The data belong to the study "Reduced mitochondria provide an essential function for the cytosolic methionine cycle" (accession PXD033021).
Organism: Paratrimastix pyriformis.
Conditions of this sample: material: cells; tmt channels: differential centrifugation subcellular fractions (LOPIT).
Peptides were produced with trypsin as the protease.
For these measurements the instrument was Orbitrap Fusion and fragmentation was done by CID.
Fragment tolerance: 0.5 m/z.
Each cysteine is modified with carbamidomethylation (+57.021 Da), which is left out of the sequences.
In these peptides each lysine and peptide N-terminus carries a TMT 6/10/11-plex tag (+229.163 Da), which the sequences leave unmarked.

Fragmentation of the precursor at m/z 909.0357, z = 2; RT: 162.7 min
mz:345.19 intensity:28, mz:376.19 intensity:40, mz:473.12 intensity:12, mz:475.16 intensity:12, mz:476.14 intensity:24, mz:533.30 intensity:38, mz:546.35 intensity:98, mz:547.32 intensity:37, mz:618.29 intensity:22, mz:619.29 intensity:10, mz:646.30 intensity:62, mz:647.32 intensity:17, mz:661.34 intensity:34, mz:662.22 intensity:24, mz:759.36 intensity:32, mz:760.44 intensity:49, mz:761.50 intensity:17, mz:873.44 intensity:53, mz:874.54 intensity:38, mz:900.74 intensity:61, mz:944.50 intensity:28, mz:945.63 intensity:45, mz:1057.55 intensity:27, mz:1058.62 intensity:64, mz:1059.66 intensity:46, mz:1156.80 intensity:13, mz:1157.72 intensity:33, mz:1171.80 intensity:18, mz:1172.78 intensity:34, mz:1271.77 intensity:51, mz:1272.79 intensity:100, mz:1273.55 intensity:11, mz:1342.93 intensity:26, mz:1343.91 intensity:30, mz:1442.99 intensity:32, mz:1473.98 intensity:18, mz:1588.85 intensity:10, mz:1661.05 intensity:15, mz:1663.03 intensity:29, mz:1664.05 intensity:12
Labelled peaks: {"y1 +K": 376.19, "y2 +V": 475.16, "y3 +A": 546.35, "y4 +D": 661.34, "y5 +V": 760.44, "y7++ +AL": 473.12, "y8 +N": 1058.62, "y9 +I": 1171.80, "b1 +D": 345.19, "b2 +M": 476.14, "b3 +G": 533.30, "b4 +I": 646.30, "b5 +I": 759.36, "b8 +NAL": 1057.55, "b9 +V": 1156.80, "b10 +D": 1271.77, "a4": 618.29, "y6 or b6": 873.44, "b7 or y7": 944.50, "y3 iso1": 547.32, "b4 iso1": 647.32, "y5 iso1": 761.50, "y8 iso1": 1059.66}
Interpretation: DMGIINALVDAVK
Estimated confidence: very strong
Modified residues: only the fixed ones
Bonds covered: 11 of 12
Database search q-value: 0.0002
Source protein: Formimidoyltransferase-cyclodeaminase (PAPYR_10839, A0ABQ8U6W1)
Position in protein: 16-28
Species: Paratrimastix pyriformis
Measured neutral mass: 1816.057 Da
Order not fixed by the main ion series: A7-L8